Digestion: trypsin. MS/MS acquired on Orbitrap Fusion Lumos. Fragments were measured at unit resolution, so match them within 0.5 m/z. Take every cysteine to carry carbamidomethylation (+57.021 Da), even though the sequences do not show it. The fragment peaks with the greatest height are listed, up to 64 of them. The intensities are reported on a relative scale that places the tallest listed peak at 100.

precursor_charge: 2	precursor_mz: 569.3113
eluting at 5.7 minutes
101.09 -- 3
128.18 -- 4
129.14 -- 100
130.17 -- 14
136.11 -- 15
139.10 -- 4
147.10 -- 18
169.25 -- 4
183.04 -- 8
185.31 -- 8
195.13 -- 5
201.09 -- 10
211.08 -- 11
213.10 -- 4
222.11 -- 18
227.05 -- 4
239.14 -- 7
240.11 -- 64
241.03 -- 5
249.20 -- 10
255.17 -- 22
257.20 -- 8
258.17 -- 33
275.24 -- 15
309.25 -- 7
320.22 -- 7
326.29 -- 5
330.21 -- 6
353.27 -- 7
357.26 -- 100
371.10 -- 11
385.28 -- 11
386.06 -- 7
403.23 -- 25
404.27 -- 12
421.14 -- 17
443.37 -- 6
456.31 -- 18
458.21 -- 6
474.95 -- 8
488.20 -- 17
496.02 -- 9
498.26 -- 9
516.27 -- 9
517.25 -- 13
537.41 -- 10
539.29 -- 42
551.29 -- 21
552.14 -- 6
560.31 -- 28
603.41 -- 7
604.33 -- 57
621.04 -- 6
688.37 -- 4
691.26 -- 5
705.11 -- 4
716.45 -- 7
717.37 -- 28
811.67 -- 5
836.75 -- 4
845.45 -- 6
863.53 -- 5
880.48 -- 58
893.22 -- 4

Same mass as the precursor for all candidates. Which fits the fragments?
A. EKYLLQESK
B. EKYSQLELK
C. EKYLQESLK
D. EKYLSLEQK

D, EKYLSLEQK. The b and y ions that match come to 7 for A, 6 for B, 7 for C and 12 for D.

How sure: high
Fragment matches: 129.14: y1-H2O; 136.11: Imm-Y; 147.10: y1; 240.11: b2-H2O; 257.20: y2-H2O; 258.17: b2; 275.24: y2; 403.23: b3-H2O; 421.14: b3; 516.27: b4-H2O; 517.25: y4; 560.31: precursor-H2O²⁺; 603.41: b5-H2O; 604.33: y5; 716.45: b6-H2O; 717.37: y6; 845.45: b7-H2O; 880.48: y7